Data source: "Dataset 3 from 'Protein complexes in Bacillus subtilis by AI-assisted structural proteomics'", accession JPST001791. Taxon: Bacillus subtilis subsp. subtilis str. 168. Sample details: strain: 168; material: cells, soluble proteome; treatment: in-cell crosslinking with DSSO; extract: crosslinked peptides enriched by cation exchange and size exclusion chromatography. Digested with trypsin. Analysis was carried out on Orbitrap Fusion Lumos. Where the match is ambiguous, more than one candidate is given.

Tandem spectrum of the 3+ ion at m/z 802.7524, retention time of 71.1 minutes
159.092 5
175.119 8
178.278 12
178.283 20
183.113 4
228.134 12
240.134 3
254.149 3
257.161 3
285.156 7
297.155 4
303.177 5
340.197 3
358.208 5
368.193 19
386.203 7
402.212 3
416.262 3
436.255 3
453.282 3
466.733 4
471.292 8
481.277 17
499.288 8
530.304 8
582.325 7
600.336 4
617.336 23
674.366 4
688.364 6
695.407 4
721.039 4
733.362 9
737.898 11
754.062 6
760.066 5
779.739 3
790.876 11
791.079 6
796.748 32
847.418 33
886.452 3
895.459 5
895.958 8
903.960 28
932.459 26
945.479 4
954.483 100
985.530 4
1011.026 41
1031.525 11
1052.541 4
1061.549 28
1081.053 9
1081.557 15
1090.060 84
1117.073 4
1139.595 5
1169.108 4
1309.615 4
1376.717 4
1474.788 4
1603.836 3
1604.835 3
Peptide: AGVGTITIIDRDYVEWSNLQR 99%
Mass error: +0.6 ppm | Cleavages seen: 18 of 20 | Taxon: Bacillus subtilis | Stretches of unproven order: A1-G2, D12-Y13
Labelled peaks: 159.092 immonium W, 175.119 y1, 228.134 b3, 257.161 a4, 285.156 b4, 303.177 y2, 358.208 a5, 368.193 b5-H2O, 386.203 b5, 402.212 y6^2+, 416.262 y3, 466.733 y7^2+, 471.292 a6, 481.277 b6-H2O, 499.288 b6, 530.304 y4, 582.325 b7-H2O, 600.336 b7, 617.336 y5, 688.364 b13^2+, 695.407 b8-H2O, 733.362 y11^2+, 737.898 b14^2+, 760.066 y19^3+, 790.876 y12^2+, 796.748 prec-H2O^3+, 847.418 y13^2+, 886.452 b16-H2O^2+, 895.459 b16^2+, 895.958 b16^2+ isotope, 903.960 y14^2+, 932.459 y7, 945.479 y15-H2O^2+, 954.483 y15^2+, 1011.026 y16^2+, 1031.525 y8, 1052.541 b19^2+, 1061.549 y17^2+, 1081.053 y18-H2O^2+, 1081.557 y18-H2O^2+ isotope, 1090.060 y18^2+, 1139.595 y19^2+, 1309.615 y10, 1474.788 b14, 1603.836 b15, 1604.835 b15 isotope